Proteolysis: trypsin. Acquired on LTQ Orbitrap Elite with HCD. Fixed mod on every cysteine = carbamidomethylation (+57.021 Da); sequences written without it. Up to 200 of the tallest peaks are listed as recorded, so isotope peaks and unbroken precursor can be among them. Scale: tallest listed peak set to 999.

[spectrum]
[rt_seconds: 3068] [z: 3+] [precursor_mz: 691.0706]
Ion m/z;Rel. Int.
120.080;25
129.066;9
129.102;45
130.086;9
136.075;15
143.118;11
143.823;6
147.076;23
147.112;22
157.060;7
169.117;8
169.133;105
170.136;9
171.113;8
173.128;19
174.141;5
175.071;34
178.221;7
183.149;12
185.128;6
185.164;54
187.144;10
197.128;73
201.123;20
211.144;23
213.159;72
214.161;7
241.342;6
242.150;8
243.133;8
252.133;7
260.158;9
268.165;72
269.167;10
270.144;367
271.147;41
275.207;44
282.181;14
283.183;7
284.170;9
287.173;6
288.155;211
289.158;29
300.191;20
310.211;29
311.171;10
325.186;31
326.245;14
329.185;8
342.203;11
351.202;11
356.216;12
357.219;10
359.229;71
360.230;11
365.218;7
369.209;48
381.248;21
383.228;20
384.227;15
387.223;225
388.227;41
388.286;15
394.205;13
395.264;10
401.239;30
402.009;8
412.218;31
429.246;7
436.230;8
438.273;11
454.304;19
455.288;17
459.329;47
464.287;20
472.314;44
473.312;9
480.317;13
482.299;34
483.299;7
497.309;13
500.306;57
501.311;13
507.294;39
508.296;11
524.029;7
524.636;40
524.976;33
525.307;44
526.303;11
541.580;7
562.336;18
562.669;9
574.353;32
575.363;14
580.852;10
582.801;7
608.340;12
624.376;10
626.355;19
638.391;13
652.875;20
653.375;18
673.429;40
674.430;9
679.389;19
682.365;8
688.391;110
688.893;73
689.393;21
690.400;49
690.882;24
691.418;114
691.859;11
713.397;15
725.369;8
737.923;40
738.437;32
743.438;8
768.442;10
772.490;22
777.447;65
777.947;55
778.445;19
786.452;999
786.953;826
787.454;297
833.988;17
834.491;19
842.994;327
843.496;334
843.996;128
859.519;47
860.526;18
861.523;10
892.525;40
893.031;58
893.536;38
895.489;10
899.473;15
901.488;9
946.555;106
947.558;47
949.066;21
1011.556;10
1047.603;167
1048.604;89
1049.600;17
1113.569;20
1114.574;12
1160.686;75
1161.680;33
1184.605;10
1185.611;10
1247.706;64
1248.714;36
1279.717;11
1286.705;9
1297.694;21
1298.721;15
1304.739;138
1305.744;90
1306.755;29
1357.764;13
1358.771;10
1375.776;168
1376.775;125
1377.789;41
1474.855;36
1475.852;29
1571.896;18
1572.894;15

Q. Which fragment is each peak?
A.
- y1 +K, 147.112
- y2 +K, 275.207
- y4 +AI, 459.329
- y5 +D, 574.353
- y6 +V, 673.429
- y7 +V, 772.490
- y8 +S, 859.519
- y9 +S, 946.555
- y10 +T, 1047.603
- y11 +L, 1160.686
- y11++, 580.852
- y12 +S, 1247.706
- y13 +G, 1304.739
- y13++, 652.875
- y14 +A, 1375.776
- y14++, 688.391
- y15 +V, 1474.855
- y15++, 737.923
- y16 +P, 1571.896
- y16++, 786.452
- y17++ +L, 842.994
- y18++ +V, 892.525
- y19++ +L, 949.066
- b2 +SS, 175.071
- b3 +L, 288.155
- b4 +V, 387.223
- b5 +L, 500.306
- y1-H2O, 129.102
- y1-NH3, 130.086
- y14-H2O, 1357.764
- y14-H2O++, 679.389
- y16-H2O++, 777.447
- y17-H2O++, 833.988
- b2-H2O, 157.060
- b3-H2O, 270.144
- b4-H2O, 369.209
- b5-H2O, 482.299
- a2, 147.076
- a3, 260.158
- a4, 359.229
- a5, 472.314
- internal-AG, 129.066
- internal-VA-CO, 143.118
- internal-PV-CO, 169.133
- internal-VA, 171.113
- internal-SL-CO, 173.128
- internal-LP-CO, 183.149
- internal-AI, 185.128
- internal-LV-CO, 185.164
- internal-PV, 197.128
- internal-SL, 201.123
- internal-LP, 211.144
- internal-LV, 213.159
- internal-PVA, 268.165
- internal-SLV-H2O, 282.181
- internal-SLV, 300.191
- internal-VLP, 310.211
- internal-PVAG, 325.186
- internal-LVL, 326.245
- internal-LPVA, 381.248
- internal-PVAGS, 412.218
- internal-PV-CO 13C, 170.136
- internal-LV 13C, 214.161
- internal-PVA 13C, 269.167
- b3-H2O 13C, 271.147
- internal-SLV-H2O 13C, 283.183
- b3 13C, 289.158
- a4 13C, 360.230
- b4 13C, 388.227
- a5 13C, 473.312
- b5-H2O 13C, 483.299
- b5 13C, 501.311
- y13++ 13C, 653.375
- y6 13C, 674.430
- y14++ 13C, 688.893
- y14++ 13C2, 689.393
- y16-H2O++ 13C, 777.947
- y16-H2O++ 13C2, 778.445
- y16++ 13C, 786.953
- y16++ 13C2, 787.454
- y17-H2O++ 13C, 834.491
- y17++ 13C, 843.496
- y17++ 13C2, 843.996
- y8 13C, 860.526
- y8 13C2, 861.523
- y18++ 13C, 893.031
- y18++ 13C2, 893.536
- y9 13C, 947.558
- y10 13C, 1048.604
- y10 13C2, 1049.600
- y11 13C, 1161.680
- y12 13C, 1248.714
- y13 13C, 1305.744
- y13 13C2, 1306.755
- y14-H2O 13C, 1358.771
- y14 13C, 1376.775
- y14 13C2, 1377.789
- y15 13C, 1475.852
- y16 13C, 1572.894

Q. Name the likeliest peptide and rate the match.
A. SSLVLPVAGSLTSSVVDAIKK
Probability: 99%
Other contenders: -